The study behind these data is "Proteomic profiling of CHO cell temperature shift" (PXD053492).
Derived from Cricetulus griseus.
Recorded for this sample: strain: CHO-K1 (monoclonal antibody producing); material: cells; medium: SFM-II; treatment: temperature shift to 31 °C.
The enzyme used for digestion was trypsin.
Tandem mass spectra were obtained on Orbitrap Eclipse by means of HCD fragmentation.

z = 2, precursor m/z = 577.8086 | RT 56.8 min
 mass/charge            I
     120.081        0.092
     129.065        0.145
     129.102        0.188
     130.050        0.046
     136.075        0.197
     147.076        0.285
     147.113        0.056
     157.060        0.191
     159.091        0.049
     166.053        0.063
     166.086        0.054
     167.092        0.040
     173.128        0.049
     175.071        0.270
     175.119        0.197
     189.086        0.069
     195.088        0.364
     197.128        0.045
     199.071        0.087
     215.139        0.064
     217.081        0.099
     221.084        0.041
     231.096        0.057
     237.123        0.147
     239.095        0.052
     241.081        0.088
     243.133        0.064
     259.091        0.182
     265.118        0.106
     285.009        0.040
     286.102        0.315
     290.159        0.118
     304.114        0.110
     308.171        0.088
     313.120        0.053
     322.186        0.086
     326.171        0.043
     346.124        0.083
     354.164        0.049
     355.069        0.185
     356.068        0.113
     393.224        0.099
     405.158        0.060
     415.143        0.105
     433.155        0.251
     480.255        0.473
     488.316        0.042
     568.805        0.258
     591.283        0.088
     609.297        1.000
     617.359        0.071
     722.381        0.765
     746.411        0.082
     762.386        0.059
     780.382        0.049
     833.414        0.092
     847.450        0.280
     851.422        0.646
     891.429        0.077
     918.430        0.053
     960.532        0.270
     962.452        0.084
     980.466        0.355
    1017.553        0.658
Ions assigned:
y9: 1017.553
b2: 195.088
y7: 847.450
y8: 960.532
prec-H2O 2+: 568.805
y1: 175.119
b3-H2O: 290.159
b3: 308.171
y5: 617.359
b7: 780.382
y4: 488.316
a2: 167.092
First choice: HGLTEELLSR
ID confidence: 0.99
Elemental formula: C49H83N15O17 | Calculated monoisotopic mass: 1153.6091 Da | Precursor error: -5.6 ppm | Explained intensity: 23% | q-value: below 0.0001 | Observed mass: 1153.603 Da | Stretches of unproven order: T4-E5, L8-S9
Another precursor seems to contribute: SSEEIESAFR, 2+, precursor 577.77. Ions: b2 175.071, b3 304.114, y2 322.186, y3 393.224, b4 433.155, y4 480.255, y5 609.297, y6 722.381, y7 851.422, y8 980.466